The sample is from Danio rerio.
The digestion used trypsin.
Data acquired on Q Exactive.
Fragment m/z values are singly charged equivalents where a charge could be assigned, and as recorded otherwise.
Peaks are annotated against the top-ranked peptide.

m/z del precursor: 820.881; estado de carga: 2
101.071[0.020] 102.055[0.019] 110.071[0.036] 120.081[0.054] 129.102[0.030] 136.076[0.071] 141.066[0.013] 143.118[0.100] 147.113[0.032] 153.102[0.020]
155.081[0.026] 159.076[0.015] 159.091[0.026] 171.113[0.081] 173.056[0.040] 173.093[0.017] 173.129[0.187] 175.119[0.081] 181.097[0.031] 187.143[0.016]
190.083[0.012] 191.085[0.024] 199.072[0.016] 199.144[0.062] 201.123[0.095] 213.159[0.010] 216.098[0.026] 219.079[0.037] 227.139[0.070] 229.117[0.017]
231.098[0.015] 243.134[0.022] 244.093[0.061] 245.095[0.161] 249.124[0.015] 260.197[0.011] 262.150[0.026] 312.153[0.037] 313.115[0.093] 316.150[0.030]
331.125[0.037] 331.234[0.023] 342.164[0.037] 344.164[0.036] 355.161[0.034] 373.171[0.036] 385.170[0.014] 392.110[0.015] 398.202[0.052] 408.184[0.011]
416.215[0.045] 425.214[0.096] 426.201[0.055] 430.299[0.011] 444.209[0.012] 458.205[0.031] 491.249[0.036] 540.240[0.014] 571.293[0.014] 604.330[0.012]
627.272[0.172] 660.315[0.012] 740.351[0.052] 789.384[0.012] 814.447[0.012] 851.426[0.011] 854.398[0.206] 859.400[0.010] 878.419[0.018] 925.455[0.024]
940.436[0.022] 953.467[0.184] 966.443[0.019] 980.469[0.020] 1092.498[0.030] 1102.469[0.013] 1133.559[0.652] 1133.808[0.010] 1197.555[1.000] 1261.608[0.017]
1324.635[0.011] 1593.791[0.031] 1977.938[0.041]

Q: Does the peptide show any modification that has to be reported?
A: Yep: oxidation on M7.

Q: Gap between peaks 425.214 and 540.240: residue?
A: Observed 115.026, residue mass 115.027, matched to aspartate (D).

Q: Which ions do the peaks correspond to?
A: 136.076: Imm-Y; 173.056: internal DG; 173.129: a2; 175.119: y1; 201.123: b2; 229.117: internal LD; 244.093: internal DGA; 245.095: internal PM[Oxidation]; 262.150: y2; 316.150: b3; 344.164: internal PM[Oxidation]V; 355.161: b4-H2O; 373.171: b4; 408.184: y3-NH3; 416.215: a5; 425.214: y3; 426.201: b5-H2O; 444.209: b5; 458.205: internal PM[Oxidation]VN; 540.240: y4; 571.293: internal PM[Oxidation]VNI; 627.272: y5; 740.351: y6; 854.398: y7; 953.467: y8; 1133.559: y10-CH4SO; 1197.555: y10; 1261.608: y12-CH4SO

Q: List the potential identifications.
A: SLDGAPM[Oxidation]VNISDYSR
Estimated probability: 99%

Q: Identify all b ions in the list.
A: b2, b3, b4 and b5.